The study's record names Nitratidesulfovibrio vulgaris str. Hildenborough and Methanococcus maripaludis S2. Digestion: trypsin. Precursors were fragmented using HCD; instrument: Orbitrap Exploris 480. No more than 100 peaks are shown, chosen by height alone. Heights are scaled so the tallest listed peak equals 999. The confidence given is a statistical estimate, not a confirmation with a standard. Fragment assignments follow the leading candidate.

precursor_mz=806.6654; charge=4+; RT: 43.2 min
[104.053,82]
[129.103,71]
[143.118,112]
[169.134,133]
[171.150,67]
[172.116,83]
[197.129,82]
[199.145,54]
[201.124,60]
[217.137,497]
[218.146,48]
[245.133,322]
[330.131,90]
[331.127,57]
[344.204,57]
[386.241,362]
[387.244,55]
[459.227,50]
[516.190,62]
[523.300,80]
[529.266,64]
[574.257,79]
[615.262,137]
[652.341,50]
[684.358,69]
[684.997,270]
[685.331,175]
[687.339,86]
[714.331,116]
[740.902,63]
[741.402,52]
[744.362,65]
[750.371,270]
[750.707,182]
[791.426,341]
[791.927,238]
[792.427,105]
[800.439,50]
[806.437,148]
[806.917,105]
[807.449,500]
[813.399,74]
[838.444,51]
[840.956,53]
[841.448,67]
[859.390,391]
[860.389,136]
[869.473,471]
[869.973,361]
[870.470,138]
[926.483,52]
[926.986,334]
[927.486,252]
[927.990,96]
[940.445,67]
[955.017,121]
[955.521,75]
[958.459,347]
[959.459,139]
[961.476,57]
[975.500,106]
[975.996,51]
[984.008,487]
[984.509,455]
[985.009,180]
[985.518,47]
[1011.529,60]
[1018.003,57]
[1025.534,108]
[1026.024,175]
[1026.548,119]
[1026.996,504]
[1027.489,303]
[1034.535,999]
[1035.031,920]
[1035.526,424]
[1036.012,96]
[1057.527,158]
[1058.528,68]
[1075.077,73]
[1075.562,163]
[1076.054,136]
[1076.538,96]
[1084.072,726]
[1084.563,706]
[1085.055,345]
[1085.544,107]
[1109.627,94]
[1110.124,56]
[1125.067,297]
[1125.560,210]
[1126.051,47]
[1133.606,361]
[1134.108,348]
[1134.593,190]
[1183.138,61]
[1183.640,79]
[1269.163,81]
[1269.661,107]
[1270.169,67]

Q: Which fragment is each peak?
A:
386.241: y(4)
523.300: y(5)
652.341: y(6)
838.444: y(8)
684.358: y(12)^2+
740.902: y(13)^2+
791.426: y(14)^2+
840.956: y(15)^2+
869.473: y(16)^2+
926.986: y(17)^2+
984.008: y(18)^2+
1034.535: y(19)^2+
1084.072: y(20)^2+
1133.606: y(21)^2+
1183.138: y(22)^2+
1269.163: y(24)^2+
245.133: b(2)
344.204: b(3)
459.227: b(4)
574.257: b(5)
687.339: b(6)
744.362: b(7)
859.390: b(8)
958.459: b(9)
1057.527: b(10)
129.103: y(1)-H2O
201.124: y(2)-NH3
975.500: y(18)-NH3^2+
1025.534: y(19)-H2O^2+
1026.024: y(19)-NH3^2+
1075.562: y(20)-NH3^2+
940.445: b(9)-H2O
217.137: a(2)
171.150: int(VV-CO)
199.145: int(VV)
330.131: int(VDD)
331.127: int(TND)
104.053: imm M
387.244: y(4) 13C
741.402: y(13)^2+ 13C
791.927: y(14)^2+ 13C
792.427: y(14)^2+ 13C2
860.389: b(8) 13C
869.973: y(16)^2+ 13C
870.470: y(16)^2+ 13C2
927.486: y(17)^2+ 13C
927.990: y(17)^2+ 13C2
959.459: b(9) 13C
975.996: y(18)-NH3^2+ 13C
984.509: y(18)^2+ 13C
985.009: y(18)^2+ 13C2
985.518: y(18)^2+ 13C3
1035.031: y(19)^2+ 13C
1035.526: y(19)^2+ 13C2
1058.528: b(10) 13C
1076.054: y(20)-NH3^2+ 13C
1134.108: y(21)^2+ 13C
1183.640: y(22)^2+ 13C
1269.661: y(24)^2+ 13C
1270.169: y(24)^2+ 13C2

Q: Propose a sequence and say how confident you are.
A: MLVDDLGDVVVTNDGVTILREMSVEHPAAK
Chance of being right: 0.99
Not ruled out: none close

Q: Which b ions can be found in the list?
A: b2, b3, b4, b5, b6, b7, b8, b9 and b10.